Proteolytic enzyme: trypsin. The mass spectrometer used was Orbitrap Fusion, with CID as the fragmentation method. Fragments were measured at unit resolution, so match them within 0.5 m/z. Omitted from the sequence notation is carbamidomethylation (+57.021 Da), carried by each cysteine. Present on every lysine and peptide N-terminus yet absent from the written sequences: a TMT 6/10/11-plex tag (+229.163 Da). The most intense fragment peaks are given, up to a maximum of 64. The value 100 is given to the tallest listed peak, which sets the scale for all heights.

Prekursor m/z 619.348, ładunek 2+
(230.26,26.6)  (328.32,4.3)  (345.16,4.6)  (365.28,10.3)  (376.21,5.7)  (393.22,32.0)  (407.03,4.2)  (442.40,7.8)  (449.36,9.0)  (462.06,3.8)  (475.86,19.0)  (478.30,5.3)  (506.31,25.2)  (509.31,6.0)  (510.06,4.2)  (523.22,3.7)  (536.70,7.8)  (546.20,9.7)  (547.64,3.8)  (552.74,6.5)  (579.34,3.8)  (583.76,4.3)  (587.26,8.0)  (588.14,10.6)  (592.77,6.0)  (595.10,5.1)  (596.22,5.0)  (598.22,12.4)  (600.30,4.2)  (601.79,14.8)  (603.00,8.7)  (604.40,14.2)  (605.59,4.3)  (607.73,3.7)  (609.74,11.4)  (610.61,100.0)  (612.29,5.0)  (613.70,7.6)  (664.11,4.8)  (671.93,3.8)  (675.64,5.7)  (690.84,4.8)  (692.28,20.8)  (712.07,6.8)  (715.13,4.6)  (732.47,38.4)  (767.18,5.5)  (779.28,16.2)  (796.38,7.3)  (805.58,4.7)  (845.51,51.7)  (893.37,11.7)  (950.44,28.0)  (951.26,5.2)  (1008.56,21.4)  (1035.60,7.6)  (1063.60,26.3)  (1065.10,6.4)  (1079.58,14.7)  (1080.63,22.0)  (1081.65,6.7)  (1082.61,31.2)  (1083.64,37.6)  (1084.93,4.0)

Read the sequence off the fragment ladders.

The precursor is at m/z 619.348, its charge is 2+, and its neutral mass is 1236.681 Da.

y series, reading in from the C-terminus, initial value water plus a proton (19.018):
y? 345.16: +326.14 = a mass that would fit Y + Y
y? 546.20: +201.04 = a gap (could be N + S, in either order)
y? 732.47: +186.27 = W
y? 845.51: +113.04 = L/I
Step from the final y ion to the whole peptide (MH+): 392.18 = Y with the terminal +229.16

Stepping through the b ions from the N-terminus, beginning from a proton (1.007):
b1 393.22: +392.21 = Y with the terminal +229.16
b2 506.31: +113.09 = L/I
b3 692.28: +185.97 = W
b4 779.28: +87.00 = S
b5 893.37: +114.09 = N
b6 950.44: +57.07 = G
b7 1063.60: +113.16 = L/I
Going from the last b ion to the whole peptide (MH+ minus water): 156.08 = R

The matched peptide reads YIWSNGIR and has a calculated mass of 1236.682 Da. Caveat: nothing in these steps tells L from I.

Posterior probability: 99%
Labelled peaks: 345.16 (y3), 230.26 (y4^2), 546.20 (y5), 732.47 (y6), 845.51 (y7), 393.22 (b1), 506.31 (b2), 692.28 (b3), 779.28 (b4), 893.37 (b5), 950.44 (b6), 1063.60 (b7), 365.28 (a1), 478.30 (a2), 1035.60 (a7), 610.61 (p-H2O^2), 951.26 (b6 iso1)